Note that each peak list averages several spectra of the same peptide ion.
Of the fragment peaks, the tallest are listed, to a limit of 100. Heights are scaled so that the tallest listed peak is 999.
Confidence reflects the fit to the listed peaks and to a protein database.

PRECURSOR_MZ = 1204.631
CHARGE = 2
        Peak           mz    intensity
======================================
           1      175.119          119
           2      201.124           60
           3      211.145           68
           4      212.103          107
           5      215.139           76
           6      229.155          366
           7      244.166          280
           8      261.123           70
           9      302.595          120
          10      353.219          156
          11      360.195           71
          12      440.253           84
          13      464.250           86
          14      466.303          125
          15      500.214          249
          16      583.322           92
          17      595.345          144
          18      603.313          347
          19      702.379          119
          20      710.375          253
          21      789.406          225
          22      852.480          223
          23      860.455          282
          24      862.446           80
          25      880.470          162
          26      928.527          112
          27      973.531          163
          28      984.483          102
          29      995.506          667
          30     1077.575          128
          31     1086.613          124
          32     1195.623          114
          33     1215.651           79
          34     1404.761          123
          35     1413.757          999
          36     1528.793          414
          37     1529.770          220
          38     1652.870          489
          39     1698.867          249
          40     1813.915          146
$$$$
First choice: Q[-17.0265]KLLEDGIDPTELLASVGSSQPK
Certainty: 99%
Elemental formula: C105H174N26O38
Calculated monoisotopic mass: 2407.2482 Da
Matched intensity: 65%
Peaks accounted for:
- 244.17: y2
- 353.22: b3
- 466.30: b4
- 595.35: b5
- 603.31: y6
- 702.38: y7
- 710.38: b6
- 789.41: y8
- 852.48: a8
- 860.46: y9
- 880.47: b8
- 973.53: y10
- 995.51: b9
- 1086.61: y11
- 1195.62: parent-H2O++
- 1215.65: y12
- 1413.76: y14
- 1528.79: y15
- 1698.87: y17
- 1813.92: y18

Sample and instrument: Species sampled: Escherichia coli. Fragmentation | HCD.